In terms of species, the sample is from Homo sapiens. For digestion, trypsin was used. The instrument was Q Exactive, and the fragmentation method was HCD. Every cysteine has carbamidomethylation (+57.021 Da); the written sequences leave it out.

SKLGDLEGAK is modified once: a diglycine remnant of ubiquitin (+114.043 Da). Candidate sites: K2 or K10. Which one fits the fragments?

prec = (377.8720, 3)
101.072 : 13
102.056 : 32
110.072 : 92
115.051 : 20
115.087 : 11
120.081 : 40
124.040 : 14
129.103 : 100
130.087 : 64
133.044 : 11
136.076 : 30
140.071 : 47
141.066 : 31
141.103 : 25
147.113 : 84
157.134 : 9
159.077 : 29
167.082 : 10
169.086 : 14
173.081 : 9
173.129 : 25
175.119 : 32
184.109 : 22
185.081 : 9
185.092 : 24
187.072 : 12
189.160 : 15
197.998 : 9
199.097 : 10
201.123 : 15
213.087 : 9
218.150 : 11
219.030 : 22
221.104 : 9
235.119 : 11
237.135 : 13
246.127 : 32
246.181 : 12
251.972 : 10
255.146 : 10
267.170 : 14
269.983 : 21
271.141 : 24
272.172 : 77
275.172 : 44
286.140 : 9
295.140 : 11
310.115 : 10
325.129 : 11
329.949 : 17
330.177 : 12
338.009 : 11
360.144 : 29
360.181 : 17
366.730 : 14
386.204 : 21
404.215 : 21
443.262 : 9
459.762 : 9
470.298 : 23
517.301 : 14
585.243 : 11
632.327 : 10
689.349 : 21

A modification at K2 accounts for y_1 at 147.113, y_3 at 275.172 and y_4 at 404.215, whereas one at K10 does not. So it is K2: SK[+114.0429]LGDLEGAK.

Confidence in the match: 0.99
Interpreted peaks:
y_1: 147.113
y_2: 218.150
y_3: 275.172
y_4: 404.215
y_5: 517.301
y_6: 632.327
y_7: 689.349
b_2: 330.177
b_3: 443.262
y_1-H2O: 129.103
y_1-NH3: 130.087
y_2-NH3: 201.123
y_4-H2O: 386.204
LGD internal: 286.140
imm E: 102.056